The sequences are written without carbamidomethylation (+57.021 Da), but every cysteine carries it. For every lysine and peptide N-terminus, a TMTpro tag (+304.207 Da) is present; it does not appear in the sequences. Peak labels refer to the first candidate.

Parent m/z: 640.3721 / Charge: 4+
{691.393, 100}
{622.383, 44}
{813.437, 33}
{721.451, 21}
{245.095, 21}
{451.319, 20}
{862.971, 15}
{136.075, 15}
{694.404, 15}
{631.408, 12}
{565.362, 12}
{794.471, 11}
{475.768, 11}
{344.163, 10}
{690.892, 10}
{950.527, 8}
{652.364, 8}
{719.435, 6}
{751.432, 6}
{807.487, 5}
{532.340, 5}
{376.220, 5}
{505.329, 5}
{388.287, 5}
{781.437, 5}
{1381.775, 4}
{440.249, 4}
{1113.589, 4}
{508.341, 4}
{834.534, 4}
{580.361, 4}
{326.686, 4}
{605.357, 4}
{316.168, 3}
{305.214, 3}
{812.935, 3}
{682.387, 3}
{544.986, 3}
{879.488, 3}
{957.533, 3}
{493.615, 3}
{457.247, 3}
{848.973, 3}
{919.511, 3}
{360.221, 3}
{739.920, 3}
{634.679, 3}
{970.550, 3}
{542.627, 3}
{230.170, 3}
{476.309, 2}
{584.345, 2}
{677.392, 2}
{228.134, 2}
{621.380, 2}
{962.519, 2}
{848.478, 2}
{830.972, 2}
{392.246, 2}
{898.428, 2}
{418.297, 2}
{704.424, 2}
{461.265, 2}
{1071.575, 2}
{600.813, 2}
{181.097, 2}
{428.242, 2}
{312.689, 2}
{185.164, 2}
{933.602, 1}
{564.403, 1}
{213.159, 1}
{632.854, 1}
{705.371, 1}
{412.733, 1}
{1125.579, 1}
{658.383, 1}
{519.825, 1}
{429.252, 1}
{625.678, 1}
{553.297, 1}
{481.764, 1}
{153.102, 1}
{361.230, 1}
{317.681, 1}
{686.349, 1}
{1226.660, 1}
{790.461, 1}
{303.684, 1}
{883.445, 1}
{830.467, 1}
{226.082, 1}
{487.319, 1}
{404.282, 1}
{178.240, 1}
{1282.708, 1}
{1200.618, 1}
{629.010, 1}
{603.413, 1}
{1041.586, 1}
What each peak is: 451.319 = y1 +K; 565.362 = y2 +N; 622.383 = y3 +G; 721.451 = y4 +V; 361.230 = y4²⁺; 834.534 = y5 +L; 933.602 = y6 +V; 404.282 = b1 +V; 476.309 = b3²⁺ +KD; 519.825 = b4²⁺ +S; 584.345 = b5²⁺ +E; 1282.708 = b6 +D; 1381.775 = b7 +V; 691.393 = b7²⁺; 739.920 = b8²⁺ +P; 813.437 = b9²⁺ +M(+15.99); 862.971 = b10²⁺ +V; 919.511 = b11²⁺ +L; 605.357 = y3-NH3; 704.424 = y4-NH3; 632.854 = b6-H2O²⁺; 682.387 = b7-H2O²⁺; 185.164 = int. VL-CO; 213.159 = int. VL; 245.095 = int. PM(+15.99); 344.163 = int. VPM(+15.99); 457.247 = int. PM(+15.99)VL; 305.214 = whole tag
Assignment: VKDSEDVPM(+15.99)VLVGNK (confidence 99%)
PTMs: oxidation on M9; Theoretical neutral mass: 2557.4607 Da; Mass error: -0.6 ppm; Intensity explained: 57%; Bond coverage: 13 of 14; Source protein: GTPase KRas (KRAS, P01116); Position in protein: 103-117; Protein's organism: Homo sapiens; Precursor neutral mass: 2557.459 Da; Stretches of unproven order: K2-D3

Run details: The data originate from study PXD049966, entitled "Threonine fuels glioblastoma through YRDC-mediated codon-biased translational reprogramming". The sample analysed here came from Homo sapiens. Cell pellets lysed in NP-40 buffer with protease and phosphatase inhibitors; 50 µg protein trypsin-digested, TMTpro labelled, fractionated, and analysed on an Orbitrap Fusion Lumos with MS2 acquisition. Sample conditions: strain: GSC456; material: glioblastoma stem cells; health: glioblastoma; fraction: 04. Enzymatic digestion was performed using trypsin. Peptides were fragmented with HCD and the spectra were recorded on Orbitrap Fusion Lumos.